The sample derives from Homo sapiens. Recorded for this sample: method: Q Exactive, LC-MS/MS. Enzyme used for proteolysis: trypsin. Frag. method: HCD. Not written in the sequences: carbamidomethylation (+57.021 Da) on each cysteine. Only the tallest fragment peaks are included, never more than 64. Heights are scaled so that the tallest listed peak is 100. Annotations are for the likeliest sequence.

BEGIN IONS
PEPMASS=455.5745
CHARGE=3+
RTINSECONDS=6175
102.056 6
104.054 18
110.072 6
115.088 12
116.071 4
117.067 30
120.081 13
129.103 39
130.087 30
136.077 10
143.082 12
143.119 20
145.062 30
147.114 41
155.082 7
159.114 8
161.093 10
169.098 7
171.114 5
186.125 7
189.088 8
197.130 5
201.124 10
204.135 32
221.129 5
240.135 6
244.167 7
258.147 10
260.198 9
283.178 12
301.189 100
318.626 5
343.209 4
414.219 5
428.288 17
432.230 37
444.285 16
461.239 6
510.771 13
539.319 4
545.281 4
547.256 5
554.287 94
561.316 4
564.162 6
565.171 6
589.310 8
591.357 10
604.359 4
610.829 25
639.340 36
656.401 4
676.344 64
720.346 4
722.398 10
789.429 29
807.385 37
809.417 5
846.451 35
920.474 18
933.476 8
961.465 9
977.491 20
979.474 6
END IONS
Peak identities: 147.114 y(1) +K; 204.135 y(2) +G; 301.189 y(3) +P; 432.230 y(4) +M; 547.256 y(5) +D; 461.239 y(8)^2+ +RFA; 510.771 y(9)^2+ +V; 554.287 y(10)^2+ +S; 610.829 y(11)^2+ +L; 639.340 y(12)^2+ +G; 145.062 b(2) +SG; 258.147 b(3) +L; 933.476 b(9); 129.103 y(1)-H2O; 130.087 y(1)-NH3; 186.125 y(2)-H2O; 283.178 y(3)-H2O; 414.219 y(4)-H2O; 545.281 y(10)-H2O^2+; 240.135 b(3)-H2O; 117.067 a(2); 143.119 GL-CO internal; 155.082 PG internal; 171.114 GL internal; 201.124 LS internal; 343.209 SVR internal; 104.054 imm. M; 120.081 imm. F
Top candidate: SGLSVRFADMPGK [high, 99%]
PTMs: none
Precursor mass error: +7.2 ppm
Matched intensity: 60%
Protein match: WW domain-binding protein 11 (WBP11, Q9Y2W2)
Protein positions: 304-316
Species: Homo sapiens
Precursor neutral mass: 1363.702 Da
Order not shown by the fragments: R6-A8